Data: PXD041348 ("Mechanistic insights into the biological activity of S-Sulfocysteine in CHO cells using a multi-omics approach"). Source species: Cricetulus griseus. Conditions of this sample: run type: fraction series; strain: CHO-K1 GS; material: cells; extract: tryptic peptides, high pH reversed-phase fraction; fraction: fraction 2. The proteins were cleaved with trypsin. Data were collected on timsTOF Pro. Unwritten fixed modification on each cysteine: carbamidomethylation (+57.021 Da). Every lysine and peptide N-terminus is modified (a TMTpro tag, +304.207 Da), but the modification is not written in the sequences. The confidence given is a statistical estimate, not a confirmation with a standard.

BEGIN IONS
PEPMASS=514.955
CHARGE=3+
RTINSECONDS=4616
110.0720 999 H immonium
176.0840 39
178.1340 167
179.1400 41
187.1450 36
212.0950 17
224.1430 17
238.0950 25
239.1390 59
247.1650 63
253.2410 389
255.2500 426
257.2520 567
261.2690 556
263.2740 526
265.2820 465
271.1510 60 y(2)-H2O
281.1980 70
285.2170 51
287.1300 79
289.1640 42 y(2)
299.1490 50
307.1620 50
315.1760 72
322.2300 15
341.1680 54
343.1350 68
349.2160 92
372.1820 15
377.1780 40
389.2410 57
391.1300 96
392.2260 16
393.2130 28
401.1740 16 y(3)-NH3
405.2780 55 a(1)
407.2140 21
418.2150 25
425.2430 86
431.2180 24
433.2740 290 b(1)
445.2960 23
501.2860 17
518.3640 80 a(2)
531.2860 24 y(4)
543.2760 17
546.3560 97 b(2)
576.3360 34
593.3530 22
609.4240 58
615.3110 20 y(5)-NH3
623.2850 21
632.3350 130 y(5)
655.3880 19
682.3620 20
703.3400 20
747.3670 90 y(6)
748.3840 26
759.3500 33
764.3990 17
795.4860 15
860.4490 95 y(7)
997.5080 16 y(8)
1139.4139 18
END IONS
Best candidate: QLHIDTLENR [99%]
Formula: C60[13C]7H112N18[15N]2O21
Cleavages seen: 7 of 9
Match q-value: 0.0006
Stretches of unproven order: L7-E8, N9-R10